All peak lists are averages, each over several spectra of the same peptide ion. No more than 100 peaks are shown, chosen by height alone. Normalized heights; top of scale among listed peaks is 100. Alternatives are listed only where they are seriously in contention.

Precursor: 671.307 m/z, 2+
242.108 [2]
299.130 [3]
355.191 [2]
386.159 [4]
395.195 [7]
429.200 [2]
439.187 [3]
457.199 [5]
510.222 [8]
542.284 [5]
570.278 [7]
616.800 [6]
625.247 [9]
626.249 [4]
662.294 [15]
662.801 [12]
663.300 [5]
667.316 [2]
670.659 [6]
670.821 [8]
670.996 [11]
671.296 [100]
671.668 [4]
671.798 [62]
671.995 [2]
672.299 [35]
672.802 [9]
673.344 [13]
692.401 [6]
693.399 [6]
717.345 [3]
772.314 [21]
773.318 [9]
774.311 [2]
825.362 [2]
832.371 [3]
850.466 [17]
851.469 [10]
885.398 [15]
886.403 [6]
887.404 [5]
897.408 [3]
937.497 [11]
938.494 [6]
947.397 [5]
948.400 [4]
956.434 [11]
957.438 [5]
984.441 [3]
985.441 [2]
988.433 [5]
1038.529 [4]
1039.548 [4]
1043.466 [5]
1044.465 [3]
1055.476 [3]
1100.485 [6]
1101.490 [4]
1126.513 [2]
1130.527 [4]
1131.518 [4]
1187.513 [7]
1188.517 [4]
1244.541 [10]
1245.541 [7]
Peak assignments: b3 = 242.108, b4 = 299.130, b5 = 386.159, y3 = 395.195, a6 = 429.200, b6-H2O = 439.187, b6 = 457.199, y4 = 510.222, a7 = 542.284, b7 = 570.278, y5 = 625.247, y5+i = 626.249, precursor-H2O^2 = 662.294, precursor-H2O^2+i = 662.801, precursor-H2O^2+2i = 663.300, precursor^2 = 671.296, precursor^2+i = 671.798, precursor^2+2i = 672.299, precursor^2+3i = 672.802, b8 = 717.345, y6 = 772.314, y6+i = 773.318, y6+2i = 774.311, b9 = 832.371, y7 = 885.398, y7+i = 886.403, y7+2i = 887.404, b10 = 947.397, b10+i = 948.400, y8 = 956.434, y8+i = 957.438, y9 = 1043.466, y9+i = 1044.465, y10 = 1100.485, y10+i = 1101.490, y11 = 1187.513, y11+i = 1188.517, y12 = 1244.541, y12+i = 1245.541
Putative IDs: {"PGSGSALFDDYGR": "99%"}
Mods: none
Theoretical neutral mass: 1340.5997 Da
Explained intensity: 75%
Bonds covered: 10 of 12
Order not fixed by the main ion series: Y11-R13

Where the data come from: The sample under study is from Zea mays. MS/MS fragmentation: CID.